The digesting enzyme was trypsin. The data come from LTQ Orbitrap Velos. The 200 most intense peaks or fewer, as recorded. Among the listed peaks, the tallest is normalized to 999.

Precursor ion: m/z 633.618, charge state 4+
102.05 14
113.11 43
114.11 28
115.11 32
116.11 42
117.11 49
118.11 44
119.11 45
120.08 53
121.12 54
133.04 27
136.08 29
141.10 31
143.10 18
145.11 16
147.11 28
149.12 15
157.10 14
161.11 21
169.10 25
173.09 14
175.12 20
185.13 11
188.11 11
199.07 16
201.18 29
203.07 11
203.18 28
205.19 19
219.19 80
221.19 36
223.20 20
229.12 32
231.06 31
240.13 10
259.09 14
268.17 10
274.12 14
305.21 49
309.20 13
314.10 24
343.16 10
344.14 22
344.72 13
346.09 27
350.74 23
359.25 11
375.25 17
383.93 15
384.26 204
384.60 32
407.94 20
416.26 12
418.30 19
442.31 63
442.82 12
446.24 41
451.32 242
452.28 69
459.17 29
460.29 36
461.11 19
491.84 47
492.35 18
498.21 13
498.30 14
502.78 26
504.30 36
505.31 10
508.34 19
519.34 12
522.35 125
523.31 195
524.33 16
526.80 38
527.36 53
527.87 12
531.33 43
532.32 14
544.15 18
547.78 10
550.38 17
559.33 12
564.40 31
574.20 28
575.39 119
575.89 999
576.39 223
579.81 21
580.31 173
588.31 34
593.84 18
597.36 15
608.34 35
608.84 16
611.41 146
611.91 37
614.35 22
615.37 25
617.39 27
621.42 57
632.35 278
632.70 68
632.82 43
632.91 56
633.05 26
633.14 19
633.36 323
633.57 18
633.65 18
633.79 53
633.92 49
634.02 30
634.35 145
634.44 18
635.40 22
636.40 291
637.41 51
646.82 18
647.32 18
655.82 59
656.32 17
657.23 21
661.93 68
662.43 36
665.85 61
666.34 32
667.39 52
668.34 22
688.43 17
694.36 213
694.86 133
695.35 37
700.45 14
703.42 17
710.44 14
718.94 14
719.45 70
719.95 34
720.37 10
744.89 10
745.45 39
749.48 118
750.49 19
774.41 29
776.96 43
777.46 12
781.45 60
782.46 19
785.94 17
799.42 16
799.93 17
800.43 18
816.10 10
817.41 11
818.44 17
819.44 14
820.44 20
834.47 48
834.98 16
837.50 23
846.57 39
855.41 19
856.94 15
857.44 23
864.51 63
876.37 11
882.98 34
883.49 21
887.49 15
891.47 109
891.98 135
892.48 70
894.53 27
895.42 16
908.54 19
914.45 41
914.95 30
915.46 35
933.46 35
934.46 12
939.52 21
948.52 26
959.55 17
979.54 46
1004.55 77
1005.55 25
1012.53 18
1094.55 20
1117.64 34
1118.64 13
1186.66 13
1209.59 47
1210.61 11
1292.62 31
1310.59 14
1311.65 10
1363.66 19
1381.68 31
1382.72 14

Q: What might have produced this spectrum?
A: [iTRAQ8plex]-FAILDDDDTAPAVK[iTRAQ8plex]K[iTRAQ8plex]
Conf.: 0.99
Runners-up: none in contention

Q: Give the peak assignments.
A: tag reporter (113.11) | tag reporter (114.11) | tag reporter (115.11) | tag reporter (116.11) | tag reporter (117.11) | tag reporter (118.11) | tag reporter (119.11) | tag reporter (121.12) | int. AP (169.10) | int. AI (185.13) | int. DD-CO (203.07) | int. LD (229.12) | int. DD (231.06) | tag ion (305.21) | int. LDD (344.14) | int. DDD (346.09) | y5+++ (384.26) | y5+++ iso1 (384.60) | y6+++ (407.94) | y2++ (442.31) | y2++ iso1 (442.82) | y1 (451.32) | b1 (452.28) | int. LDDD (459.17) | int. DDDD (461.11) | y3++ (491.84) | b2 (523.31) | y4++ (527.36) | y5++ (575.89) | y5++ iso1 (576.39) | y6++ (611.41) | y6++ iso1 (611.91) | b3 (636.40) | b3 iso1 (637.41) | y7++ (661.93) | y7++ iso1 (662.43) | y8-H2O++ (710.44) | y8++ (719.45) | y8++ iso1 (719.95) | b4 (749.48) | b4 iso1 (750.49) | y9++ (776.96) | y9++ iso1 (777.46) | y10++ (834.47) | y10++ iso1 (834.98) | b5 (864.51) | y11-H2O++ (882.98) | y11-H2O++ iso1 (883.49) | y11++ (891.98) | y11++ iso1 (892.48) | y12-H2O++ (939.52) | y12++ (948.52) | b6 (979.54) | b7 (1094.55) | b8 (1209.59) | b9-H2O (1292.62) | b10-H2O (1363.66) | b10 (1381.68)

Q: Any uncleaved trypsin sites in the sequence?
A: Number missed: 1, directly after K14.

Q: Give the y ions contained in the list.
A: y1, y2, y3, y4, y5, y6, y7, y8, y9, y10, y11 and y12.

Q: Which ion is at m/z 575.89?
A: Peak m/z 575.89 -> y5++: the last 5 residues (PAVKK), charge 2+.